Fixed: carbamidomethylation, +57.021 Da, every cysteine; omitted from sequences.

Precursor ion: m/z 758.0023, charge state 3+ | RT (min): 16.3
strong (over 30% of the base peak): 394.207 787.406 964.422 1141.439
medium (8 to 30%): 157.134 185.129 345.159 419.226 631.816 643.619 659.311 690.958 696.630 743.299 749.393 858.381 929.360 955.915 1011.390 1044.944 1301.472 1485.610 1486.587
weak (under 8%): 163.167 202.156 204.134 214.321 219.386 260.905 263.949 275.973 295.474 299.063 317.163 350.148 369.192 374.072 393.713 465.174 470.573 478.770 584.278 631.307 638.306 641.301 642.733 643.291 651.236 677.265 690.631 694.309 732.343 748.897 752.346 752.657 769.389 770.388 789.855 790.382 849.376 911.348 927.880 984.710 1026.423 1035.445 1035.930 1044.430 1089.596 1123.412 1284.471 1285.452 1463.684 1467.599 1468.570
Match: ALCPDHDSDSSGKDPRN(deam)SQGK
Posterior probability: 0.85
Other candidates: anything else, probability 0.15
Mods: deamidation on N17
Theoretical neutral mass: 2270.9822 Da
Error: +1.3 ppm
Explained intensity: 65%
Stretches of unproven order: A1-L2, P4-D5, S8-D9, S10-D14, P15-N17, S18-Q19, G20-K21
Assignments:
787.406,y7
394.207,y7^2
964.422,y18^2
696.630,y19^3
345.159,b3
858.381,y16^2
743.299,b14^2
1011.390,b9
157.134,a2
419.226,y4
955.915,y18-NH3^2
185.129,b2
631.307,y12^2
770.388,y7-NH3
204.134,y2
732.343,y14^2
1468.570,b14-NH3
584.278,PRN(deam)SQ internal
1463.684,y14
641.301,PRN(deam)SQG internal
789.855,y15^2
465.174,PDHD internal
769.389,y7-H2O
1035.445,y19-H2O^2
1035.930,y19-NH3^2
1044.430,y19^2
1026.423,b19-NH3^2
849.376,y16-H2O^2
677.265,b13-NH3^2
317.163,a3
350.148,PDH internal

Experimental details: Sample species: Homo sapiens. Recorded for this sample: strain: U2OS; treatment: untreated; time: 0 h; extract: His10-SUMO-2 conjugate purification (denaturing). Protease used: trypsin. Frag. method: HCD.